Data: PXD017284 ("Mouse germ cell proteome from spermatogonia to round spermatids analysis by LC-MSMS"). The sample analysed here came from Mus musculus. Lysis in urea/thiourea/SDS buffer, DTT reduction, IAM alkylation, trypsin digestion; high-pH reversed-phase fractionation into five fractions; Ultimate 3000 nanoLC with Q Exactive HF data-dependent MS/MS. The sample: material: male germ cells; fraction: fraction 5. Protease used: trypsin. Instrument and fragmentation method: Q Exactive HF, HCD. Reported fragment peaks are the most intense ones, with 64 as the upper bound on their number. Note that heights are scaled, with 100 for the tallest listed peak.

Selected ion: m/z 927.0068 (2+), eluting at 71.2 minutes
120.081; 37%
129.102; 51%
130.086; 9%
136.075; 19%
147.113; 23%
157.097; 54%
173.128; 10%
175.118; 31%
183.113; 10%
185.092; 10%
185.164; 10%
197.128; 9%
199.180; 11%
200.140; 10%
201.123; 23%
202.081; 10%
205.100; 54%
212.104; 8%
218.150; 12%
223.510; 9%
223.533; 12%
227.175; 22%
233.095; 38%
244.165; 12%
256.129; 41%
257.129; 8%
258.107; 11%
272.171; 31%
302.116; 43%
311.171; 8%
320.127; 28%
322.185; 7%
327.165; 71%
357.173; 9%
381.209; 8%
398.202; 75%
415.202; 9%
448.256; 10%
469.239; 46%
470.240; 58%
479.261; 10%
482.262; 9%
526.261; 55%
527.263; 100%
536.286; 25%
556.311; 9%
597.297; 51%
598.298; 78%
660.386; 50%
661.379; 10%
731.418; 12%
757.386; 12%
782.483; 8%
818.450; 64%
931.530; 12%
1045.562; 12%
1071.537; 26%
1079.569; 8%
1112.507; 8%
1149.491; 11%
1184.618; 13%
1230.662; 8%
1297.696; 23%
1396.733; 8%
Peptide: KAQEVLINTVFQTYAK (almost certain)
PTMs: none | Formula: C85H137N21O25 | Calculated mass: 1852.0094 Da | Matched intensity: 32% | Bonds covered: 10 of 15 | Protein match: URB2 ribosome biogenesis 2 homolog (S. cerevisiae) (Urb2, E9Q7L1) | Position in protein: 447-462 | Organism: Mus musculus | Precursor neutral mass: 1851.999 Da
Peaks accounted for: 147.113 y1, 218.150 y2, 381.209 y3, 482.262 y4, 757.386 y6, 479.261 y8²⁺, 1071.537 y9, 536.286 y9²⁺, 1184.618 y10, 1297.696 y11, 200.140 b2, 556.311 b5, 782.483 b7, 818.450 b14²⁺, 129.102 y1-H2O, 130.086 y1-NH3, 201.123 y2-NH3, 527.263 y9-H2O²⁺, 183.113 b2-NH3, 311.171 b3-NH3, 120.081 F immonium, 136.075 Y immonium